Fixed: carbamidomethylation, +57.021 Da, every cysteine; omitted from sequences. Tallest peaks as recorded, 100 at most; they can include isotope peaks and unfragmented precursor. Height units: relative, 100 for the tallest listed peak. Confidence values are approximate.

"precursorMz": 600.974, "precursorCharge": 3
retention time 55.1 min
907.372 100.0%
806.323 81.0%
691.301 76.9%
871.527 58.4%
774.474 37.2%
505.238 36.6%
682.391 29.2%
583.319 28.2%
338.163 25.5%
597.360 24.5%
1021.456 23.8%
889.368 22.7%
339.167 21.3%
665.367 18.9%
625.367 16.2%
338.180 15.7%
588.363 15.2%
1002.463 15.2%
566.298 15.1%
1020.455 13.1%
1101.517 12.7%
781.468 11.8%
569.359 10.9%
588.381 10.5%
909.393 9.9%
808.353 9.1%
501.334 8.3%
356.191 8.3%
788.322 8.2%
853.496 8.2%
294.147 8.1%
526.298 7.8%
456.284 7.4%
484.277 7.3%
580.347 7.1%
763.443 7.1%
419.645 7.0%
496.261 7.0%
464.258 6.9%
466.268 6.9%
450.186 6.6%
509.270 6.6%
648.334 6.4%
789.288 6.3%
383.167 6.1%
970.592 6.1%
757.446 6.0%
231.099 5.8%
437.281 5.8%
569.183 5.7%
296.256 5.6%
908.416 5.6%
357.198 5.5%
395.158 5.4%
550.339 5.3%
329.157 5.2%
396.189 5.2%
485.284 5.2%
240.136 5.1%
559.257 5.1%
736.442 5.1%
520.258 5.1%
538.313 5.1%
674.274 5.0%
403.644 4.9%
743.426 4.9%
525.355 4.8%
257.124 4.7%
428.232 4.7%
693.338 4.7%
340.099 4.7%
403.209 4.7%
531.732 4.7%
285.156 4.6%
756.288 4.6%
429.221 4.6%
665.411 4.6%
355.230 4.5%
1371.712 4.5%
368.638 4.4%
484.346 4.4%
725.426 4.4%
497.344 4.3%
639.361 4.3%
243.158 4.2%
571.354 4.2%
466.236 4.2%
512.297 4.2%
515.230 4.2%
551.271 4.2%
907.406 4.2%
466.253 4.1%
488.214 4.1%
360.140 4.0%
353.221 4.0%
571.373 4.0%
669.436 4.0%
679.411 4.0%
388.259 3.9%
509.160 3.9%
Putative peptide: GVQQVAVVITDGESQDR
Est. probability: 99%
Monoisotopic mass: 1799.9014 Da
Intensity explained: 46%
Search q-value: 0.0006
Measured neutral mass: 1799.900 Da
Order not shown by the fragments: G1-Q3, Q4-A6, G12-E13, S14-R17
Identified fragments: {"907.372": "y8", "806.323": "y7", "691.301": "y6", "505.238": "y4", "682.391": "b7", "583.319": "b6", "889.368": "y8-H2O", "665.367": "b7-NH3", "1002.463": "y9-H2O", "566.298": "b6-NH3", "1020.455": "y9", "1101.517": "y10-H2O", "781.468": "b8", "356.191": "internal VQQ", "788.322": "y7-H2O", "763.443": "b8-H2O", "789.288": "y7-NH3", "395.158": "y7-NH3²⁺", "396.189": "b4-NH3", "674.274": "y6-NH3", "257.124": "internal QQ", "285.156": "b3", "551.271": "y10-H2O²⁺", "488.214": "y4-NH3"}

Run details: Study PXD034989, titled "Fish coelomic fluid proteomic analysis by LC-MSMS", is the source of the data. Peptides were generated by digestion with trypsin. The peptides were measured on timsTOF Pro.